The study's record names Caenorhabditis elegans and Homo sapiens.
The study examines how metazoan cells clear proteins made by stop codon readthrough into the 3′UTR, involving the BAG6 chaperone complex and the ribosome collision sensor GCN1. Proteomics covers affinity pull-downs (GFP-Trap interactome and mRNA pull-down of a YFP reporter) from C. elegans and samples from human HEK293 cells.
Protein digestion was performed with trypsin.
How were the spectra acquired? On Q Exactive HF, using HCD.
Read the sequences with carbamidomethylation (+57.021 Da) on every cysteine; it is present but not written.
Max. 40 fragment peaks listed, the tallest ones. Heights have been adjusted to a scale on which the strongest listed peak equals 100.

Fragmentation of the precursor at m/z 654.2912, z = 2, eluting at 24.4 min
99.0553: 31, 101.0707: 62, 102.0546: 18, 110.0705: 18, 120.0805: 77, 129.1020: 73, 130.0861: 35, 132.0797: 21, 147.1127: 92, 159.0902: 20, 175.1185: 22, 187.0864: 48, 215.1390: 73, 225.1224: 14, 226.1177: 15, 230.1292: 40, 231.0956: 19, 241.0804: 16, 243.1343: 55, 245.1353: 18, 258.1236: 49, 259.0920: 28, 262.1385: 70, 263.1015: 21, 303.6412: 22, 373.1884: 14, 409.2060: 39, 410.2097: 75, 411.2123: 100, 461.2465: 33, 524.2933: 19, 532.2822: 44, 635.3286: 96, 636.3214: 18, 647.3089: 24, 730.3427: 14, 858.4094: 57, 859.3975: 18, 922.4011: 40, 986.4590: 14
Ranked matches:
- AWQGAM(ox)DAGAASR (firm)
Chemical formula: C53H82N18O19S
Monoisotopic mass: 1306.5724 Da
Precursor error: -3.5 ppm
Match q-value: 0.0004
Source protein: Scaffold attachment factor B2 (SAFB2, Q14151)
Position in protein: 861-873
Measured neutral mass: 1306.568 Da
Residues whose order the peaks leave open: A1-W2, G4-M6, G9-S12
Explained peaks:
ion	m/z
imm(Q)	101.0707
imm(W)	159.0902
y1+	175.1185
a2+	230.1292
b2+	258.1236
y5+	461.2465
y6+	532.2822
y7+	647.3089
y8-CH4SO+	730.3427
y10-CH4SO+	858.4094
y10+	922.4011
y11-CH4SO+	986.4590